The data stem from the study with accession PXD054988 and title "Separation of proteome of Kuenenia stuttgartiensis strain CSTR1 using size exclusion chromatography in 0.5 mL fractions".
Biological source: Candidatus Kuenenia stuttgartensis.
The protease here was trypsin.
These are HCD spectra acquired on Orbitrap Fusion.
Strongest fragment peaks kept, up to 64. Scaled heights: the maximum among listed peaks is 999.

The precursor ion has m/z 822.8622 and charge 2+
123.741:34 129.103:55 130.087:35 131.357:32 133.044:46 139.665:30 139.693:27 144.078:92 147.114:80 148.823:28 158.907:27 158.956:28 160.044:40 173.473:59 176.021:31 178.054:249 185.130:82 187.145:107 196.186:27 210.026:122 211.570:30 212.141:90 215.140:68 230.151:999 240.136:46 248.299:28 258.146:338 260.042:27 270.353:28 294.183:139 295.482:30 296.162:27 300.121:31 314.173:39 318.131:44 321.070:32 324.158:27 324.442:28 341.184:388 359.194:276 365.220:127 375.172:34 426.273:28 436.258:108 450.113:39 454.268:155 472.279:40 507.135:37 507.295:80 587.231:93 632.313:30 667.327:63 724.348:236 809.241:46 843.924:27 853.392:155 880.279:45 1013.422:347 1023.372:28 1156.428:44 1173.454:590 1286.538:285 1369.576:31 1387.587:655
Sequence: [Carbamidomethyl]-SITLC[Carbamidomethyl]C[Carbamidomethyl]EGC[Carbamidomethyl]AAAFK (low)
Neutral mass: 1643.710 Da
Peaks accounted for: 230.151 -> a2; 1387.587 -> y12; 1173.454 -> y10; 341.184 -> b3-H2O; 1013.422 -> y9; 258.146 -> b2; 1286.538 -> y11; 359.194 -> b3; 724.348 -> y7; 853.392 -> y8; 454.268 -> b4-H2O; 294.183 -> y2; 365.220 -> y3; 436.258 -> y4; 187.145 -> int IT-CO; 587.231 -> y10 2+; 507.295 -> y5; 147.114 -> y1; 215.140 -> int IT; 667.327 -> y6; 129.103 -> y1-H2O; 240.136 -> b2-H2O; 133.044 -> immonium C(cam); 1156.428 -> y10-NH3; 472.279 -> b4; 450.113 -> int C[Carbamidomethyl]C[Carbamidomethyl]E; 507.135 -> int C[Carbamidomethyl]C[Carbamidomethyl]EG; 130.087 -> y1-NH3; 375.172 -> int TLC[Carbamidomethyl]; 321.070 -> int C[Carbamidomethyl]C[Carbamidomethyl]; 1369.576 -> y12-H2O; 632.313 -> b5